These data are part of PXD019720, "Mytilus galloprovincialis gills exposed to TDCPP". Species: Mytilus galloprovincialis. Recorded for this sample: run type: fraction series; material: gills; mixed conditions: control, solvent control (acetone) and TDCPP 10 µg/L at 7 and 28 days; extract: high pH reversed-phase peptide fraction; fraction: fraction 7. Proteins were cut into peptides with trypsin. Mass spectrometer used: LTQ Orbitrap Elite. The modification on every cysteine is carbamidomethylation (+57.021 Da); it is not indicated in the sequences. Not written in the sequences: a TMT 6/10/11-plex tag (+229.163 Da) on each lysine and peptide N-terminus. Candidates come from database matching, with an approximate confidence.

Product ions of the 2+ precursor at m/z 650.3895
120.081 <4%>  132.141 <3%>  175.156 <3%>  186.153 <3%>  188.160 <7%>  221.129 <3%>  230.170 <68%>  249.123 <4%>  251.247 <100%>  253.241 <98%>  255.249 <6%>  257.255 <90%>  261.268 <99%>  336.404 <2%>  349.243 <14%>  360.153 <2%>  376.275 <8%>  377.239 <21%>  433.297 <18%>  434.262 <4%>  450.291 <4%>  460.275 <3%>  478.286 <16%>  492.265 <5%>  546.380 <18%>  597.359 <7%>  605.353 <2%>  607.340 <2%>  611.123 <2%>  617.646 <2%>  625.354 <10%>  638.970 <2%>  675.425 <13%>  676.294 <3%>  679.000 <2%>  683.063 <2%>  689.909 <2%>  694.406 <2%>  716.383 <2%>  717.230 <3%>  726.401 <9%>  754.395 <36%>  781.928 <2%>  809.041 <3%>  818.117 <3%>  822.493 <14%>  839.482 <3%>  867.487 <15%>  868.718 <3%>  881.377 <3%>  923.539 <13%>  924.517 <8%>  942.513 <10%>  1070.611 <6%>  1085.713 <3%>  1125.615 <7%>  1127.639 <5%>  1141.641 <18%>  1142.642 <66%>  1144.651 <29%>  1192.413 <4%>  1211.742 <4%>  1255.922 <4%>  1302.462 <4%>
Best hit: FTFELGK [99%]
Mods: only the fixed ones
Mass error: +0.3 ppm
Explained intensity: 32%
Bond coverage: 6 of 6
Protein's organism: Mytilus galloprovincialis
Observed mass: 1298.764 Da
Order not fixed by the main ion series: none
What each peak is: 376.275 is y1+ | 433.297 is y2+ | 546.380 is y3+ | 675.425 is y4+ | 822.493 is y5+ | 923.539 is y6+ | 377.239 is b1+ | 478.286 is b2+ | 625.354 is b3+ | 754.395 is b4+ | 867.487 is b5+ | 460.275 is b2-H2O+ | 607.340 is b3-H2O+ | 349.243 is a1+ | 450.291 is a2+ | 597.359 is a3+ | 726.401 is a4+ | 839.482 is a5+ | 120.081 is F immonium | 230.170 is cleaved tag